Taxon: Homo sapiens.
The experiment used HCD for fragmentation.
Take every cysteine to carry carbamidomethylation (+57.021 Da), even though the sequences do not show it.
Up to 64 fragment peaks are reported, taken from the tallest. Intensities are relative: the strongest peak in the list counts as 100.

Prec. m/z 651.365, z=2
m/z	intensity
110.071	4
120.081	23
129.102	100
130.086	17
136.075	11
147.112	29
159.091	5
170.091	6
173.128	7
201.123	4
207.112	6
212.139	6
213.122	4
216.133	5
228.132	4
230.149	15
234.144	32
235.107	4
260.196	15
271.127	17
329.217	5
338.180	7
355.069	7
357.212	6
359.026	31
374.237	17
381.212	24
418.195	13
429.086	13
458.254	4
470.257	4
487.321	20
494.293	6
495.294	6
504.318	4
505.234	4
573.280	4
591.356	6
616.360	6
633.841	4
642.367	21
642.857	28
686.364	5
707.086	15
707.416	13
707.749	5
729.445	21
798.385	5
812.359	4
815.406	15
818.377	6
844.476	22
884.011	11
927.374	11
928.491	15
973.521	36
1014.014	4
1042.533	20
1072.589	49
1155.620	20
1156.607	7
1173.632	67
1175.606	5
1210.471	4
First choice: KTVEDLELNIK [probable]
Modified residues: none; Molecular formula: C57H100N14O20; Backbone bonds with an ion: 10 of 10; From protein: Polyunsaturated fatty acid lipoxygenase ALOX15B (ALOX15B, O15296); Position in protein: 165-175; Protein's organism: Homo sapiens; Measured neutral mass: 1300.715 Da; Order not fixed by the main ion series: none
Assigned peaks: 129.102 y1-H2O, 1173.632 y10, 1072.589 y9, 973.521 y8, 147.112 y1, 642.857 prec-NH3++, 844.476 y7, 642.367 prec-H2O++, 729.445 y6, 1155.620 b10, 487.321 y4, 1042.533 b9, 374.237 y3, 130.086 y1-NH3, 928.491 b8, 230.149 b2, 815.406 b7, 260.196 y2, 173.128 TV-CO internal, 1156.607 y10-NH3, 212.139 b2-H2O, 616.360 y5, 357.212 y3-NH3, 686.364 b6, 798.385 b7-NH3, 329.217 b3, 458.254 b4, 470.257 LELN internal, 201.123 TV internal, 573.280 b5, 213.122 b2-NH3, 228.132 LN internal